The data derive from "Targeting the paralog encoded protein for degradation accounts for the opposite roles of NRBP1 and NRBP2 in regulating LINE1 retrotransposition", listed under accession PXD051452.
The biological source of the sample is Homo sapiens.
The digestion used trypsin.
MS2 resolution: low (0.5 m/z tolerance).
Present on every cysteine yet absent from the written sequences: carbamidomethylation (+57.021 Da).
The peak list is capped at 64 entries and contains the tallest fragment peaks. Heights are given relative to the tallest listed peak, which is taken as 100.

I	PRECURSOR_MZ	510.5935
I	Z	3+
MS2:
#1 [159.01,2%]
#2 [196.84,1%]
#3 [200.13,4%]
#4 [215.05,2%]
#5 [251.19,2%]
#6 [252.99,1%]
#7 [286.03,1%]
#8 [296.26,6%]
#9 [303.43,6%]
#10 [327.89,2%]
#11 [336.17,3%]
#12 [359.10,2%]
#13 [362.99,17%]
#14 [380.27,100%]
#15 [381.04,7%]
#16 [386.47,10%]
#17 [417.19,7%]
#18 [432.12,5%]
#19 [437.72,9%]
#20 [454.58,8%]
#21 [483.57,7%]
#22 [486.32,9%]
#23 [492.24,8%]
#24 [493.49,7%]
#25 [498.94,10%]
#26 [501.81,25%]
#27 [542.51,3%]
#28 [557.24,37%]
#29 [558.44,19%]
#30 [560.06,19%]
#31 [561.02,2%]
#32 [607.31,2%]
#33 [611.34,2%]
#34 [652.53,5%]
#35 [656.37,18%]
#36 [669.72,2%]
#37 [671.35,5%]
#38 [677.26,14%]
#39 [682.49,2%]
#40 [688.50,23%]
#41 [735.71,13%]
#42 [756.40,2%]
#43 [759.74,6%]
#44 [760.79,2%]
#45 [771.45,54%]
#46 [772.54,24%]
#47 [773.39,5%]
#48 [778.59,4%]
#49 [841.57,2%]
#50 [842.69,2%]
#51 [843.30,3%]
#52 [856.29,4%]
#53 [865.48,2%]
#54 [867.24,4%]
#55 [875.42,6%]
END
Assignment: REEAAVDAQQQ[Deamidated]KR - good, 85%; or REEAAVDAQQ[Deamidated]QKR - speculative, 10%
Mods: deamidation on Q11 | Molecular formula: C61H104N22O24 | Precursor error: -0.5 ppm | Matched intensity: 53% | Bonds covered: 6 of 12 | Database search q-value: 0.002 | From protein: Plectin (PLEC, Q15149) | Location: 1541-1553 | Species: Homo sapiens | Observed mass: 1528.759 Da | Order not fixed by the main ion series: R1-A4, Q9-Q11, K12-R13
Peak identities (first sequence):
y2: 303.43
y6 2+: 380.27
b7 2+: 386.47
y7 2+: 437.72
b4: 486.32
b5: 557.24
b6: 656.37
y5: 688.50
b7: 771.45
b7 isotope: 772.54